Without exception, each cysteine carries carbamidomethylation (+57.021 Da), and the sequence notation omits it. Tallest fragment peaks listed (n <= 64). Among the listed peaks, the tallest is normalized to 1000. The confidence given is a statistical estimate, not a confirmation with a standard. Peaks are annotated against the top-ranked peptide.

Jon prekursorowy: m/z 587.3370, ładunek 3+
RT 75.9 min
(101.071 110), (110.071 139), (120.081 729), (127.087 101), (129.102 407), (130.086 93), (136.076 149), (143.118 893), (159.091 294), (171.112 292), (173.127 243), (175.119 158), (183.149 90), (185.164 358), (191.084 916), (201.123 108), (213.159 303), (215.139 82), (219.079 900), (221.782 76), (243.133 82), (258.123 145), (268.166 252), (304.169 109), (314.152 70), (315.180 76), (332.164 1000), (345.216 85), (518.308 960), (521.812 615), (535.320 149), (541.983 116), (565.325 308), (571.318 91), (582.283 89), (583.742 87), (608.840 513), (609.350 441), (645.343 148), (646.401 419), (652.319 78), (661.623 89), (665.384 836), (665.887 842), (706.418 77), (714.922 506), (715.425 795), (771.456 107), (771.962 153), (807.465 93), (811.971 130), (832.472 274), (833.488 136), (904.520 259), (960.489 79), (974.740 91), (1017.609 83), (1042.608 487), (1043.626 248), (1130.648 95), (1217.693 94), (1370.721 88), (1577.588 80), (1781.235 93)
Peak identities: {"175.119": "y1", "518.308": "y4", "646.401": "y5", "832.472": "y6", "1042.608": "y8", "521.812": "y8^2", "565.325": "y9^2", "608.840": "y10^2", "665.384": "y11^2", "714.922": "y12^2", "771.456": "y13^2", "219.079": "b2", "332.164": "b3", "706.418": "y12-NH3^2", "268.166": "b3-CH4SO", "314.152": "b3-H2O", "191.084": "a2", "304.169": "a3", "173.127": "int. LS-CO", "185.164": "int. LV-CO", "201.123": "int. LS", "213.159": "int. LV", "315.180": "int. WK", "120.081": "F immonium", "159.091": "W immonium", "665.887": "y11^2 iso1", "715.425": "y12^2 iso1", "771.962": "y13^2 iso1"}
Plausible peptides:
1) M(ox)ALVLSSPLWKPVFR: 99%
Molecular formula: C84H134N20O19S; Calculated mass: 1758.9855 Da; Error: +2.1 ppm; Explained intensity: 69%; Protein: Zinc finger ZZ-type and EF-hand domain-containing protein 1 (ZZEF1, O43149); Position in protein: 1241-1255; Species: Homo sapiens; Observed mass: 1758.989 Da; Stretches of unproven order: M1-A2, P8-L9, P12-F14

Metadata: Species sampled: Homo sapiens. Sample details: extract: K-GG peptide immunoprecipitation; dose: 1 mg protein input. The protease here was trypsin. Fragmentation | HCD.